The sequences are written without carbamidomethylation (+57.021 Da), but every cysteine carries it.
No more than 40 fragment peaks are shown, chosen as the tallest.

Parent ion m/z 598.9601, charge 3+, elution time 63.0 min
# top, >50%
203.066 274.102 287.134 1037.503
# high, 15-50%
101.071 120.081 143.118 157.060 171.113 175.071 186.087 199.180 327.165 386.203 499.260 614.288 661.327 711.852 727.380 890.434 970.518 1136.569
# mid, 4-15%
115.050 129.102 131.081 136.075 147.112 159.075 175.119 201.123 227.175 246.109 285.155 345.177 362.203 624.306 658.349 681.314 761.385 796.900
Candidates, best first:
1. SDAVTGQVFYIDHNTK (99%)
Mods: none; Monoisotopic mass: 1793.8584 Da; Mass error: +0.0 ppm; Bonds covered: 11 of 15; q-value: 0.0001; Order taken from the database: S1-D2, G6-Q7, Y10-I11, N14-T15
Explained peaks: Q immonium at 101.071, F immonium at 120.081, y1-H2O at 129.102, int(TG-CO) at 131.081, Y immonium at 136.075, int(AV-CO) at 143.118, y1 at 147.112, int(TG) at 159.075, int(AV) at 171.113, a2 at 175.071, int(GQ) at 186.087, int(VT) at 201.123, b2 at 203.066, a3 at 246.109, b3 at 274.102, int(GQV) at 285.155, int(TGQ) at 287.134, y3-NH3 at 345.177, y3 at 362.203, int(VTGQ) at 386.203, y4 at 499.260, y5 at 614.288, y10-NH3^2+ at 624.306, y11^2+ at 661.327, y12^2+ at 711.852, y13^2+ at 761.385, y14^2+ at 796.900, y7 at 890.434, y8 at 1037.503, y9 at 1136.569

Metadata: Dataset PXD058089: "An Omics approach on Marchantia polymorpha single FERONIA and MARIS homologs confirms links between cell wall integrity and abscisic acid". Species sampled: Marchantia polymorpha. Conditions of this sample: run type: fraction series; material: thallus with rhizoids; pooled conditions: Tak-1, Tak-2, Mpfer-1, Mpmri-1; extract: strong cation exchange fractionation; fraction: SCX fraction 6. Proteins were proteolysed with trypsin. Data were collected with HCD fragmentation on Q Exactive Plus.